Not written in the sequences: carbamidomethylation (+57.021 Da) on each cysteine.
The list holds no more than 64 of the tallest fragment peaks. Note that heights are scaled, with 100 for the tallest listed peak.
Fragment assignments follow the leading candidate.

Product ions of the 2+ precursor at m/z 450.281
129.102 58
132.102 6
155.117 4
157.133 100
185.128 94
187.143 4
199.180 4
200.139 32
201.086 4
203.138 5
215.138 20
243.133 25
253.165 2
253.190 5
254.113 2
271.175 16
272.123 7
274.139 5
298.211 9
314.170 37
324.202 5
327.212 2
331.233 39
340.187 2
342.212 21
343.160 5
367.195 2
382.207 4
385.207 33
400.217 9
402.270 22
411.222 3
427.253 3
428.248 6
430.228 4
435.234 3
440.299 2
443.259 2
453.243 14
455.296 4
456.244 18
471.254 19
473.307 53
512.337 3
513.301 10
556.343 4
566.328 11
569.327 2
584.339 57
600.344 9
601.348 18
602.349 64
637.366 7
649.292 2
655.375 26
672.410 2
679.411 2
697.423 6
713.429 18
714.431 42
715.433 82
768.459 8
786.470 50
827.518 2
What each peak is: y(1) at 132.102, y(2) at 203.138, y(3) at 331.233, y(4) at 402.270, y(5) at 473.307, y(6) at 602.349, y(7) at 715.433, y(8) at 786.470, b(2) at 185.128, b(3) at 298.211, b(4) at 427.253, b(6) at 569.327, b(7) at 697.423, b(8) at 768.459, y(6)-H2O at 584.339, b(7)-H2O at 679.411, a(2) at 157.133, int. AK at 200.139, int. EA at 201.086, int. LE-CO at 215.138, int. LE at 243.133, int. EAA-H2O at 254.113, int. AAK at 271.175, int. EAA at 272.123, int. ALE at 314.170, int. AAKA at 342.212, int. ALEA at 385.207, int. EAAK at 400.217
Interpretation: IALEAAKAL
Est. probability: 99%
PTMs: none
Elemental formula: C41H74N10O12
Calculated mass: 898.5488 Da
Explained intensity: 71%
Source protein: Coatomer subunit alpha (COPA, P53621)
Location: 660-668
Precursor neutral mass: 898.547 Da

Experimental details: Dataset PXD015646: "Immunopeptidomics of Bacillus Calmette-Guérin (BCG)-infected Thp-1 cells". Experimental condition: organism: Homo sapiens infected with Mycobacterium bovis BCG; strain: THP-1; material: macrophage-like cells (PMA-differentiated); treatment: infection with BCG-GFP; extract: HLA class I-bound peptides (W6/32 immunoprecipitation); fraction: pooled odd HPLC fractions. Protease treatment was omitted before the peptides were measured. Spectrometer: Orbitrap Fusion Lumos.